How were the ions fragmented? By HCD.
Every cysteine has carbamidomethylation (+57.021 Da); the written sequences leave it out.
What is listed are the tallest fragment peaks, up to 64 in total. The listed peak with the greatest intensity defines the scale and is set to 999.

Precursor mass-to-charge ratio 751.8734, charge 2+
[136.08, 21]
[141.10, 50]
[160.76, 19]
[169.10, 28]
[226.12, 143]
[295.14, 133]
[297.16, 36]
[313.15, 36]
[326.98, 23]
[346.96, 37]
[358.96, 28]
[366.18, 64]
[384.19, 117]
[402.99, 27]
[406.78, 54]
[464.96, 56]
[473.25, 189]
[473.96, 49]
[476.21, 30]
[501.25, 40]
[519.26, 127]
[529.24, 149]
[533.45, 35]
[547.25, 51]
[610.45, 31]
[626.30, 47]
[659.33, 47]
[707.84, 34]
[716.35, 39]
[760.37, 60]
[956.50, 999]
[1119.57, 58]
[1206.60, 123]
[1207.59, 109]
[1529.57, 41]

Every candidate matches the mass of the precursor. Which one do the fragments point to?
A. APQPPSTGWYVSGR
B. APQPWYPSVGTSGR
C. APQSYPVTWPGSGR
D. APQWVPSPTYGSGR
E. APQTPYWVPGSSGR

(C)
Per candidate, the matched b and y ions number 4 for A, 4 for B, 11 for C, 4 for D and 4 for E.

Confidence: 0.99
Assignments:
imm Y 136.08
a2 141.10
b2 169.10
int(PQ) 226.12
int(PQS-H2O) 295.14
b3 297.16
int(PQS) 313.15
b4-H2O 366.18
b4 384.19
y5 473.25
int(PQSY) 476.21
a5 519.26
b5-H2O 529.24
b5 547.25
b6-H2O 626.30
y6 659.33
y13-NH3++ 707.84
y13++ 716.35
y7 760.37
y9 956.50
y10 1119.57
y11 1206.60